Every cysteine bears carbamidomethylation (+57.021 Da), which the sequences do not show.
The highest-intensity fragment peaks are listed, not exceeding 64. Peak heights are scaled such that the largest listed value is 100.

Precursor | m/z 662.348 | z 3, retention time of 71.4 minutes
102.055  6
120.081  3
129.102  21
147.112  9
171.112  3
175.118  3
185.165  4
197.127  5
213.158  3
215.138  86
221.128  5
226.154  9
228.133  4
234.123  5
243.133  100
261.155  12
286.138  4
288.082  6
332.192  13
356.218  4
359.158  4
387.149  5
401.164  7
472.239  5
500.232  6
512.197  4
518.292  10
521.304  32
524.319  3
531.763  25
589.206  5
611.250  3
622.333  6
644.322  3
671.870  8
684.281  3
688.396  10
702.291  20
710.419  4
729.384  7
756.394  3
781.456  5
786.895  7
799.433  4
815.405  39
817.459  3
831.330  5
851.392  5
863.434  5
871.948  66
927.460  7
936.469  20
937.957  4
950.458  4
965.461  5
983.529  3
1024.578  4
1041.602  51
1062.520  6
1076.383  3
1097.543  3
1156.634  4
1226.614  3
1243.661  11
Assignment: IELGDDVSDPKQGISVANK
Confidence: 0.50
Other candidates: LELGDDVSDPKQGISVANK (0.50)
I/L variants: identical fragment masses.
Measured neutral mass: 1984.022 Da
Peak annotations (top candidate):
147.112  y(1)
261.155  y(2)
332.192  y(3)
518.292  y(5)
688.396  y(7)
1041.602  y(10)
521.304  y(10)(2+)
1156.634  y(11)
1243.661  y(12)
622.333  y(12)(2+)
671.870  y(13)(2+)
729.384  y(14)(2+)
786.895  y(15)(2+)
815.405  y(16)(2+)
871.948  y(17)(2+)
936.469  y(18)(2+)
243.133  b(2)
356.218  b(3)
129.102  y(1)-H2O
799.433  y(8)-NH3
1024.578  y(10)-NH3
863.434  y(17)-NH3(2+)
927.460  y(18)-H2O(2+)
215.138  a(2)
171.112  internal LG
226.154  internal PK
286.138  internal LGD
288.082  internal GDD
387.149  internal GDDV
401.164  internal LGDD
524.319  internal PKQGI
102.055  imm. E

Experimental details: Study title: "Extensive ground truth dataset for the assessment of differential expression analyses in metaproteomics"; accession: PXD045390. Protein cleavage by trypsin. Instrument = Orbitrap Exploris 480; fragmentation = HCD.